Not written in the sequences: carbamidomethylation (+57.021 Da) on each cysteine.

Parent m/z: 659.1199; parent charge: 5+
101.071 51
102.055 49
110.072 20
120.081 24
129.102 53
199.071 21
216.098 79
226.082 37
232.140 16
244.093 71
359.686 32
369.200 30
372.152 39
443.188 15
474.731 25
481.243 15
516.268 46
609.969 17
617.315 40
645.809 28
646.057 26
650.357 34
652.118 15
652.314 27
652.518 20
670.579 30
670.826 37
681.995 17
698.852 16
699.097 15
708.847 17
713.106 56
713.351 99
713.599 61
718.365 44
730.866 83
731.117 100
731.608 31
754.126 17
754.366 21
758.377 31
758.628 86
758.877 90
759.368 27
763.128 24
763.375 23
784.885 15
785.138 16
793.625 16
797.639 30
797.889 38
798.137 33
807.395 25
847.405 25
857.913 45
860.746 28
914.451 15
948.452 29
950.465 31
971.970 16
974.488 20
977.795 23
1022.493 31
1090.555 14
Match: NEQAGLVGHQDVTDITGDHGVTVTETTFHGR
Estimated confidence: 0.99
Alternatives: none
PTMs: none
Matched intensity: 41%
Cleavages seen: 17 of 30
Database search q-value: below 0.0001
Stretches of unproven order: N1-E2, G5-V7, G8-V12, G17-D18, H19-V23, G30-R31
Labelled peaks: 232.140 is y2, 369.200 is y3, 516.268 is y4, 617.315 is y5, 718.365 is y6, 359.686 is y6++, 847.405 is y7, 948.452 is y8, 474.731 is y8++, 481.243 is y13+++, 807.395 is y15++, 857.913 is y16++, 914.451 is y17++, 609.969 is y17+++, 971.970 is y18++, 1022.493 is y19++, 681.995 is y19+++, 860.746 is y24+++, 950.465 is y27+++, 244.093 is b2, 372.152 is b3, 443.188 is b4, 226.082 is b2-H2O, 216.098 is a2, 101.071 is immonium Q, 102.055 is immonium E, 110.072 is immonium H, 120.081 is immonium F

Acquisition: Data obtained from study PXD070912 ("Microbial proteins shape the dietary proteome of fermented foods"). The sample: material: tempeh; extract: SDS lysate, S-Trap tryptic peptides. Peptides were produced with trypsin as the protease. The peptide ions were fragmented by HCD; the mass spectrometer was Orbitrap Exploris 480.